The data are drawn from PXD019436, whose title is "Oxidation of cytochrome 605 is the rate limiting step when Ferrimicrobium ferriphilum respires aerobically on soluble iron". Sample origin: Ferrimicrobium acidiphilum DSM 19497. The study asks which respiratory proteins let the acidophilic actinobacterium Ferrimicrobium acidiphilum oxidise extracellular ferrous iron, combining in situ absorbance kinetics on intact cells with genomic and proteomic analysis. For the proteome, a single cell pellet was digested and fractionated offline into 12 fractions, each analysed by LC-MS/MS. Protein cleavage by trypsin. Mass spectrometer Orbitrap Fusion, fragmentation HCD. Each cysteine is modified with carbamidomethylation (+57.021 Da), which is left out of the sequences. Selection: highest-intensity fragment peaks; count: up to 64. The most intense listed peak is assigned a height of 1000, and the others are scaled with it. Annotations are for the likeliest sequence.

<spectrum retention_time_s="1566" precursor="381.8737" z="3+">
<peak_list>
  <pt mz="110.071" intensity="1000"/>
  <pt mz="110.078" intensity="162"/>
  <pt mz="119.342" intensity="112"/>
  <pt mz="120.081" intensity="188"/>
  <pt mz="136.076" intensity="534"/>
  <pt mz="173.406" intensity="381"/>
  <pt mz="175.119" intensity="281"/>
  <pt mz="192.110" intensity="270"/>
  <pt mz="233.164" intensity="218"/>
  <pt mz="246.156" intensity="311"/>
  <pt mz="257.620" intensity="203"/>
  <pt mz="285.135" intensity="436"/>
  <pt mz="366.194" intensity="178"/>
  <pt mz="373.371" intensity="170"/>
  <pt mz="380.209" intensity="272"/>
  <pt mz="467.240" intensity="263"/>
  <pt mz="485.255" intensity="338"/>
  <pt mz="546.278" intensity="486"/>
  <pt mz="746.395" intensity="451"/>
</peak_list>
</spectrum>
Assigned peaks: {"175.12": "y1 +R", "246.16": "y2 +A", "192.11": "y3++ +H", "546.28": "y4 +Y", "746.40": "y6 +SL", "285.14": "b2 +HF", "485.26": "b4 +LS", "380.21": "b3-H2O", "467.24": "b4-H2O", "110.07": "H immonium", "120.08": "F immonium", "136.08": "Y immonium"}
Best candidate: HFLSLYHAR (very high)
Chemical formula: C54H78N16O12; Calculated monoisotopic mass: 1142.5985 Da; Precursor mass error: +0.7 ppm; Protein match: Thiol:disulfide interchange protein CycY (cycY, A0A0D8FTV3); Protein positions: 120-128; Organism: Ferrimicrobium acidiphilum; Neutral mass: 1142.599 Da; Residues whose order the peaks leave open: H1-F2